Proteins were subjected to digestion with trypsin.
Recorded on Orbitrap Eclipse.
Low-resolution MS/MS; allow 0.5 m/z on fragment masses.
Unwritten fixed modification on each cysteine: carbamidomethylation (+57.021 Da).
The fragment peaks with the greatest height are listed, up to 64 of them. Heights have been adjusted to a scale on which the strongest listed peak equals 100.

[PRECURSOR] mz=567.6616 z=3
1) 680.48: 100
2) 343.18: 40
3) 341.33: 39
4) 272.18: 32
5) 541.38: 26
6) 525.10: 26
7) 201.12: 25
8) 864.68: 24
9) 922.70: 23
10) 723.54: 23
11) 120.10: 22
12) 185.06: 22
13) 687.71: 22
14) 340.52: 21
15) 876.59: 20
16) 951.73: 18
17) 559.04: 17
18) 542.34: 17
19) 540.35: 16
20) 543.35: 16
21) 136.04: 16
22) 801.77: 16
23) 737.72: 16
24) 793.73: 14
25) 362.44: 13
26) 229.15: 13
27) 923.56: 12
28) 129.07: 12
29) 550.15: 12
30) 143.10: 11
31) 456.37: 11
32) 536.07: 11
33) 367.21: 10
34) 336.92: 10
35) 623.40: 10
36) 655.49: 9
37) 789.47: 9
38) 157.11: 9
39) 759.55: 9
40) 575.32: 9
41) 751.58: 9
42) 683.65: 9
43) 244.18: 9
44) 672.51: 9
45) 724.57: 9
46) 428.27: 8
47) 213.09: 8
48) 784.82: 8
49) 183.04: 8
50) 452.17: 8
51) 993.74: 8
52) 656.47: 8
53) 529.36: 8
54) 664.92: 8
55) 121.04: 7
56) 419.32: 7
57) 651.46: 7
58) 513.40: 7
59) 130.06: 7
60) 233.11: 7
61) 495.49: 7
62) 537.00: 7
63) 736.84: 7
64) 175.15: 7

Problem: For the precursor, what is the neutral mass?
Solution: It comes to 1699.963 Da, via (m/z − 1.00728) × 3.

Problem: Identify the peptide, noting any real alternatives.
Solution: VEVEGVHEVPIIKPR
Estimated confidence: near certain, 99%

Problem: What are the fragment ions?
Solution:
m/z 175.15: y1
m/z 272.18: y2
m/z 513.40: y4
m/z 723.54: y6
m/z 362.44: y6 2+
m/z 951.73: y8
m/z 687.71: y12 2+
m/z 736.84: y13 2+
m/z 801.77: y14 2+
m/z 229.15: b2
m/z 651.46: b12 2+
m/z 157.11: y1-H2O
m/z 495.49: y4-H2O
m/z 724.57: y6 isotope

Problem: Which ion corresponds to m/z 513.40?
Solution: mz=513.40; ion=y4; description=the last 4 residues (IKPR), charge 1+

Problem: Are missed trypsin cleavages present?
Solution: No.

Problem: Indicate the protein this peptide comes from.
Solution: Alveolin domain containing intermediate filament IMC12 (IMC12, A0A125YQN0), residues 68 to 82.

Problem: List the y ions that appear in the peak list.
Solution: y1, y2, y4, y6, y8, y12, y13 and y14.